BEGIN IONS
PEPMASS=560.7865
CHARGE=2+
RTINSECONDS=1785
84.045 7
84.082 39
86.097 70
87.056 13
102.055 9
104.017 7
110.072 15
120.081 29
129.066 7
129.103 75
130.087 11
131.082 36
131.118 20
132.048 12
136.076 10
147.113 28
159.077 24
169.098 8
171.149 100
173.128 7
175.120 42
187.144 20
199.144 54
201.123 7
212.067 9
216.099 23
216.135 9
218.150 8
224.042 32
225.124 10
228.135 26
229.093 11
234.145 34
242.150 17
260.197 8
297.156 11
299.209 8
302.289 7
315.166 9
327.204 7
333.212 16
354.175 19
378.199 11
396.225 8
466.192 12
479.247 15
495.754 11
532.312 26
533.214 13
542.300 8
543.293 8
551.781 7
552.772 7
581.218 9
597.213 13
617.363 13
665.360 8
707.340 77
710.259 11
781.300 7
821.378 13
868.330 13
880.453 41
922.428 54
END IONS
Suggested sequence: VVTNPMTGSSK [0.99]
Error: -0.9 ppm | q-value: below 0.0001 | Source protein: RRM domain-containing protein (Esi_0144_0071, D7FKJ7) | Position in protein: 139-149 | Measured neutral mass: 1119.558 Da | Order not fixed by the main ion series: P5-M6, G8-S9
Ions assigned:
ion	m/z
imm(K-17)	84.082
imm(N)	87.056
y1-18	129.103
y1-17	130.087
y1	147.113
a2	171.149
b2	199.144
y2-18	216.135
y2	234.145
int VTN-18	297.156
int VTN	315.166
y7^2+	354.175
y4	378.199
b4-18	396.225
y5	479.247
prec-18^2+	551.781
y7	707.340
y8	821.378
y9	922.428

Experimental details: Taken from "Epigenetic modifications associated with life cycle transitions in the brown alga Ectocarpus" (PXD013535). This sample is of Ectocarpus siliculosus origin. Protease used: trypsin. The peptide ions were fragmented by HCD; the mass spectrometer was Q Exactive HF-X.